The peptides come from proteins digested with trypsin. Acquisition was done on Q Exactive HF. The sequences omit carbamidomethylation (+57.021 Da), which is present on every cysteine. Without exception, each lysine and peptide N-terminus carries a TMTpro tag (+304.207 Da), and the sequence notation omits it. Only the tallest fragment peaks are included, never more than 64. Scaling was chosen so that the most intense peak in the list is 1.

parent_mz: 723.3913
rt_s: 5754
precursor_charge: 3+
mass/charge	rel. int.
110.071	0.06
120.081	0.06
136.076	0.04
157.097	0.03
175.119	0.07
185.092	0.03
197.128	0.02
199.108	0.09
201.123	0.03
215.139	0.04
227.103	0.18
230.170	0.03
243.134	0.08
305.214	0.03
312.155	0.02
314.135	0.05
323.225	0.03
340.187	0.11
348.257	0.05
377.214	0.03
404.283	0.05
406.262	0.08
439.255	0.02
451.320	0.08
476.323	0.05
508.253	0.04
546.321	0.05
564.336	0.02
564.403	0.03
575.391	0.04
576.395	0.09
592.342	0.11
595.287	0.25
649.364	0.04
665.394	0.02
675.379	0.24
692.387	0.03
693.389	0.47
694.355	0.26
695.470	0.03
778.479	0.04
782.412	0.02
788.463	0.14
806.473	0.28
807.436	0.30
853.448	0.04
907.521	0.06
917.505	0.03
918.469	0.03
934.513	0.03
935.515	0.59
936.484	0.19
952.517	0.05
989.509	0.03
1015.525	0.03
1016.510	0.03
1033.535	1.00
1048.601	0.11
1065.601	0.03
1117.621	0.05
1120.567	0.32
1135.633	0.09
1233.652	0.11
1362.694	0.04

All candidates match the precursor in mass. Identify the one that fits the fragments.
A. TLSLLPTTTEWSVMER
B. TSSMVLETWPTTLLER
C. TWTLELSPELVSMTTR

Selected: C, TWTLELSPELVSMTTR.

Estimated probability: 0.99
Interpreted peaks:
1033.535 → y9
935.515 → b5
693.389 → b3
1120.567 → y10
807.436 → y7
806.473 → b4
694.355 → y6
595.287 → y5
675.379 → b3-H2O
936.484 → y8
227.103 → int. PE
788.463 → b4-H2O
592.342 → b2
340.187 → int. PEL
1048.601 → b6
1233.652 → y11
1135.633 → b7
199.108 → int. PE-CO
406.262 → b1
243.134 → int. LE
175.119 → y1
907.521 → a5
1117.621 → b7-H2O
314.135 → int. SPE
1362.694 → y12
215.139 → int. TL
508.253 → y4
778.479 → a4
305.214 → whole tag
185.092 → int. SP
1015.525 → y9-H2O
377.214 → y3
201.123 → int. LS
1016.510 → y9-NH3
917.505 → b5-H2O
918.469 → y8-H2O
157.097 → int. SP-CO
665.394 → a3
439.255 → int. PELV
197.128 → int. TL-H2O